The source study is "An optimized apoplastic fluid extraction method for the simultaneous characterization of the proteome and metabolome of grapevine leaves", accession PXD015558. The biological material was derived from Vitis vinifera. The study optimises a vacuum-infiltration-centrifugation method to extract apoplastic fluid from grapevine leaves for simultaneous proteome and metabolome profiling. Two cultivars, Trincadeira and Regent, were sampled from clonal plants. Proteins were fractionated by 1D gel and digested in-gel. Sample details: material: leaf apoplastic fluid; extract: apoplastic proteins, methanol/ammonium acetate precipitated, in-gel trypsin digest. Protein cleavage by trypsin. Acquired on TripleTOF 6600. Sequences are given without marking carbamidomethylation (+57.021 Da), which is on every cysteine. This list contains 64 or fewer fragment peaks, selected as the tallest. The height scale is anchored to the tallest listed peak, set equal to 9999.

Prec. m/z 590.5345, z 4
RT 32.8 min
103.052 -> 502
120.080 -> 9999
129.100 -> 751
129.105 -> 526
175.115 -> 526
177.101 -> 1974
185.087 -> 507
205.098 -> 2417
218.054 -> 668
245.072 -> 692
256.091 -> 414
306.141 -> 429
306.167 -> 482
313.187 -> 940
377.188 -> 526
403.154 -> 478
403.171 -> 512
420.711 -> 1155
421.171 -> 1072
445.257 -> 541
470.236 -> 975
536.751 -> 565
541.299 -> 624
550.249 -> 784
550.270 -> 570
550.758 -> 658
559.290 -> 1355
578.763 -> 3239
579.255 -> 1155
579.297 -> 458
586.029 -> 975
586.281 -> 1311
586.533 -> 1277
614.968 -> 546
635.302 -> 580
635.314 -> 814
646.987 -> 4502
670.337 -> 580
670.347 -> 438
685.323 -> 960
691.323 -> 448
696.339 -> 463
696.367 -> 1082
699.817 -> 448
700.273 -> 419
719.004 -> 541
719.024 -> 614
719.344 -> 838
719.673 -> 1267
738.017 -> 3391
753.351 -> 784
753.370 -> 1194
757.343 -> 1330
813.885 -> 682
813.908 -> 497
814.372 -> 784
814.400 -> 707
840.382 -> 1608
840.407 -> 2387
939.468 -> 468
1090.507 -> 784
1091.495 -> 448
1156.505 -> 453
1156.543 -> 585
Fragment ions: 175.115 y1 +R; 445.257 y4 +QAA; 559.290 y5 +N; 696.367 y6 +H; 753.370 y7 +G; 377.188 y7^2+; 840.407 y8 +S; 420.711 y8^2+; 939.468 y9 +V; 470.236 y9^2+; 550.249 y10^2+ +C; 1156.543 y11 +G; 578.763 y11^2+; 635.314 y12^2+ +L; 699.817 y13^2+ +E; 757.343 y14^2+ +D; 813.885 y15^2+ +L; 646.987 y18^3+ +PSK; 685.323 y19^3+ +D; 719.004 y20^3+ +T; 738.017 y21^3+ +G; 205.098 b2 +FG; 306.141 b3 +T; 421.171 b4 +D; 1090.507 b10; 691.323 y13-NH3^2+; 403.154 b4-H2O; 536.751 b10-H2O^2+; 177.101 a2; 586.029 parent-H2O^4+; 586.281 parent-NH3^4+; 245.072 int DE; 313.187 int PSK; 541.299 int PSKLD; 670.337 int PSKLDE; 120.080 immonium F; 550.758 y10^2+ isotope; 579.255 y11^2+ isotope; 586.533 parent-NH3^4+ isotope; 719.344 y20^3+ isotope; 719.673 y20^3+ 2nd isotope; 814.400 y15^2+ isotope; 1091.495 b10 isotope
Ranking:
* FGTDPSKLDELGCVSGHNQAAR: 99%
Formula: C98H155N31O35S; Mass error: +2.8 ppm; Bonds covered: 17 of 21; Measured neutral mass: 2358.109 Da